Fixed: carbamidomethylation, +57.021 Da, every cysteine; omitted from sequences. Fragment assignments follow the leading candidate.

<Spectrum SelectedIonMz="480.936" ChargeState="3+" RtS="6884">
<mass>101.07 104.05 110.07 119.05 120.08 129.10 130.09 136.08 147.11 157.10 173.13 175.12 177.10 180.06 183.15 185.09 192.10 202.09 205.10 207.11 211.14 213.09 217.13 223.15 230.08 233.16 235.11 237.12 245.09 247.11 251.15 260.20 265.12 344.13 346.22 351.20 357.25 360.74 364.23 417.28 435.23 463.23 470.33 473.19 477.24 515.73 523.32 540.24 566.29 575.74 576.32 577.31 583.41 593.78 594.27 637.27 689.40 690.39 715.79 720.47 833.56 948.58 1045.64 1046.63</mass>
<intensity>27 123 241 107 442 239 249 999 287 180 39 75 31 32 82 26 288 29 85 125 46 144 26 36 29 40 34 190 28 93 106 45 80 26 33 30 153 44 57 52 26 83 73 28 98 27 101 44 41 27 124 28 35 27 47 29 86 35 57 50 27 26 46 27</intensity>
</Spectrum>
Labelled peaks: 136.08 [Imm-Y], 147.11 [y1], 130.09 [y1-NH3], 110.07 [Imm-H], 129.10 [y1-H2O], 237.12 [a2], 357.25 [y3], 213.09 [int PD], 576.32 [int PDIHI], 104.05 [Imm-M], 251.15 [int IH], 523.32 [y9^2+], 247.11 [b2-H2O], 689.40 [int PDIHIL], 463.23 [int PDIH], 183.15 [int LP-CO], 265.12 [b2], 470.33 [y4], 364.23 [int IHI], 417.28 [y7^2+], 720.47 [y6], 1045.64 [y9], 211.14 [int LP], 260.20 [y2], 360.74 [y6^2+], 223.15 [int IH-CO], 583.41 [y5], 833.56 [y7], 344.13 [int MPD], 185.09 [int PD-CO], 948.58 [y8]
Top hit: YTMPDIHILPIK, uncertain, 50%; or YTMPDIHILPLK, uncertain, 50%
The I/L forms fit the peaks equally well.

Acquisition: The proteins had been digested by trypsin. Spectra were recorded on Q Exactive using HCD fragmentation.